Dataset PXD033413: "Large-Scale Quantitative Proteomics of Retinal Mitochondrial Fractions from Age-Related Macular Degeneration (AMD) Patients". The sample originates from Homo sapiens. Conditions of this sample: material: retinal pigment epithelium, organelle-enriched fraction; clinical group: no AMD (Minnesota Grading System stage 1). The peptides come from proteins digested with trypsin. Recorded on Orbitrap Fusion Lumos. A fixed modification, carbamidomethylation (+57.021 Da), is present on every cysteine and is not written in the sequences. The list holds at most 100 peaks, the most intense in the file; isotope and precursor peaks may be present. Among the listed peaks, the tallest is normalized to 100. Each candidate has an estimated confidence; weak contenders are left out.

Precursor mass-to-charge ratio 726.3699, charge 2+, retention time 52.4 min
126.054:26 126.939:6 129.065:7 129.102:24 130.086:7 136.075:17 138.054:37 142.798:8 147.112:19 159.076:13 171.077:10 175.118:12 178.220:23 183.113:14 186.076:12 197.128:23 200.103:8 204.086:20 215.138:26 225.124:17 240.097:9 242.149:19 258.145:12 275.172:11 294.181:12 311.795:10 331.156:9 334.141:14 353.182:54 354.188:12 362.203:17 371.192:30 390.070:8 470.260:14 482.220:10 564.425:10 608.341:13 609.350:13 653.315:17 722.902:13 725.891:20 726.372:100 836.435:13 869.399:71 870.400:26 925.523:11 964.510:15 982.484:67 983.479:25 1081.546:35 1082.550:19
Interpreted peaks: 147.11 = y1, 275.17 = y2, 362.20 = y3, 869.40 = y7, 982.48 = y8, 1081.55 = y9, 371.19 = b3, 470.26 = b4, 129.10 = y1-H2O, 130.09 = y1-NH3, 258.15 = y2-NH3, 225.12 = b2-H2O, 353.18 = b3-H2O, 215.14 = a2, 726.37 = p^2+, 242.15 = internal LQ, 136.08 = imm. Y, 354.19 = b3-H2O 13C, 870.40 = y7 13C, 983.48 = y8 13C, 1082.55 = y9 13C
Peptide: ELQVLSEQYSQK
Estimated confidence: confident, 99%
Modifications: none | Elemental formula: C63H102N16O23 | Calculated monoisotopic mass: 1450.7304 Da | Matched intensity: 60% | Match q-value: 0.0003 | From protein: TRIO and F-actin-binding protein (TRIOBP, Q9H2D6) | Location: 2201-2212 | Organism: Homo sapiens | Precursor neutral mass: 1450.725 Da